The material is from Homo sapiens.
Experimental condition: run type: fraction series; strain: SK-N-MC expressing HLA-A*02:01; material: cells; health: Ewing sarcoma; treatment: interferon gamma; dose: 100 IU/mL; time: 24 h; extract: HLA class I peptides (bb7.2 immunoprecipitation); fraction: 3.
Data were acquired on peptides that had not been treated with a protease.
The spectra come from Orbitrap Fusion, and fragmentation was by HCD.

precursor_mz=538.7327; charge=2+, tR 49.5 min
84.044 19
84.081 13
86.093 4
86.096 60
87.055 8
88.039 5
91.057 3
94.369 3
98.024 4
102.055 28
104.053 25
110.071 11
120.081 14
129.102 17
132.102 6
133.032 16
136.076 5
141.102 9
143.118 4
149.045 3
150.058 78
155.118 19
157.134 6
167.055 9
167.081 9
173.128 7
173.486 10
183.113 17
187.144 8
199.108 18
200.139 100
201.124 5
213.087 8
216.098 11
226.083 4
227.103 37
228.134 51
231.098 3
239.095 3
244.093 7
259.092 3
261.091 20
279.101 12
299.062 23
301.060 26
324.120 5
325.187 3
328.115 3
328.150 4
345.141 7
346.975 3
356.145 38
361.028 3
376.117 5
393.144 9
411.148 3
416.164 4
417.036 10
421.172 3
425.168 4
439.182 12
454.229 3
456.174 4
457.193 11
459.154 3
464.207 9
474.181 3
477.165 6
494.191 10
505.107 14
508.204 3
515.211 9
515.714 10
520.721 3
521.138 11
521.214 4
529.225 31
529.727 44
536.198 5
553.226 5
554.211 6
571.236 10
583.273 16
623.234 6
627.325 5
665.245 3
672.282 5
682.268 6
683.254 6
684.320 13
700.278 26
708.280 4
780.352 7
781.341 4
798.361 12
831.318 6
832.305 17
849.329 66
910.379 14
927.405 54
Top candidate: NLPEETNEM
Match probability: 0.99
Calculated mass: 1075.4492 Da; Mass error: +1.5 ppm; Intensity explained: 66%; Cleavages seen: 7 of 8; From protein: U2 small nuclear ribonucleoprotein B'' (SNRPB2, P08579); Observed mass: 1075.451 Da
Interpreted peaks: 200.14 a2; 150.06 y1; 849.33 y7; 86.10 Imm-L/I; 927.41 b8; 228.13 b2; 529.73 precursor-H2O 2+; 356.15 internal PEE; 227.10 internal PE; 102.06 Imm-E; 700.28 internal PEETNE; 104.05 Imm-M; 261.09 y2-H2O; 84.04 Imm-E-H2O; 199.11 internal PE-CO; 832.31 y7-NH3; 583.27 b5; 910.38 b8-NH3; 684.32 b6; 798.36 b7; 279.10 y2; 216.10 internal TN; 457.19 internal PEET; 494.19 y4; 571.24 internal PEETN; 393.14 y3; 213.09 internal ET-H2O; 87.06 a1; 244.09 internal NE; 780.35 b7-H2O; 345.14 internal ETN; 831.32 y7-H2O; 477.17 y4-NH3; 623.23 y5; 376.12 y3-NH3; 781.34 b7-NH3; 226.08 internal NE-H2O; 231.10 internal ET; 474.18 internal EETN; 454.23 b4; 325.19 b3; 259.09 internal EE